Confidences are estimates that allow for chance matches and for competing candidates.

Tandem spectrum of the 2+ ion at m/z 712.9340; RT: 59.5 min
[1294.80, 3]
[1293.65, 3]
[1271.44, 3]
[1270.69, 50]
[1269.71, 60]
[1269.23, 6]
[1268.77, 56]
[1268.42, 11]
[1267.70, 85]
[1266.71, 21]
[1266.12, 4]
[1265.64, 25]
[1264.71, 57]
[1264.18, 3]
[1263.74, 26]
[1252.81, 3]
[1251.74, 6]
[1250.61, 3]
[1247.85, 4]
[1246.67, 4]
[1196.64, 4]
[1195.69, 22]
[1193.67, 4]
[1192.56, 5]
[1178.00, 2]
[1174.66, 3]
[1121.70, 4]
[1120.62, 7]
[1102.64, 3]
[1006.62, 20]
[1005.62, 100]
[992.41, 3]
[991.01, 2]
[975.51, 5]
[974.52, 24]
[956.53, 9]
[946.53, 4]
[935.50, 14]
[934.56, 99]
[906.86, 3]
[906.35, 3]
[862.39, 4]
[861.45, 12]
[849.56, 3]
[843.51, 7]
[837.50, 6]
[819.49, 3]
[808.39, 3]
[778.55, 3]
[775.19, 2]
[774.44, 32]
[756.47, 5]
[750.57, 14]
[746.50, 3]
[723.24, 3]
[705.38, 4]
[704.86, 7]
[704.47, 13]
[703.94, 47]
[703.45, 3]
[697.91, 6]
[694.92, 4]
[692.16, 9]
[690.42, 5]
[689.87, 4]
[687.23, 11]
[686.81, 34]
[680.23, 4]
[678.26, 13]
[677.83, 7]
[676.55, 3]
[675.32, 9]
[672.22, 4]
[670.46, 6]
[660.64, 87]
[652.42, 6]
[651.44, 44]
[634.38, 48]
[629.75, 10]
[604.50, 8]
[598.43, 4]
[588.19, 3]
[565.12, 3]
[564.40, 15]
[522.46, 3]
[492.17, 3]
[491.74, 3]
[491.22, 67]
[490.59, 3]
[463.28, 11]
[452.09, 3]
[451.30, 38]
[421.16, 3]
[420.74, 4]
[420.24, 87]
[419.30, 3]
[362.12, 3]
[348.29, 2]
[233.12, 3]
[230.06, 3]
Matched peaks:
mz,ion
451.30,y1
564.40,y2
651.44,y3
750.57,y4
837.50,y5
419.30,y5++
934.56,y6
1005.62,y7
420.24,b1
491.22,b2
675.32,b4
774.44,b5
861.45,b6
974.52,b7
634.38,y3-NH3
819.49,y5-H2O
756.47,b5-H2O
843.51,b6-H2O
956.53,b7-H2O
463.28,a2
946.53,a7
703.94,p-H2O++
652.42,y3 iso1
862.39,b6 iso1
935.50,y6 iso1
975.51,b7 iso1
1006.62,y7 iso1
Leading candidate: [TMTpro]-DAPSVSLK[TMTpro] 0.99
Monoisotopic mass: 1423.8532 Da
Mass error: +0.2 ppm
Intensity explained: 48%
Cleavages seen: 7 of 7
From protein: Tellurium resistance protein TerA (KY5_0837c, A0A291Q2Z3)
Neutral mass: 1423.853 Da
Residues whose order the peaks leave open: none

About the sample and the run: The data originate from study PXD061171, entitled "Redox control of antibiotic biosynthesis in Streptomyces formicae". Origin (species): Streptomyces formicae. Sample details: material: whole-cell biomass; medium: SFM agar; time: 5 days growth. Protein digestion was performed with trypsin. Which instrument and fragmentation? Orbitrap Eclipse and CID. Fragments were measured at unit resolution, so match them within 0.5 m/z.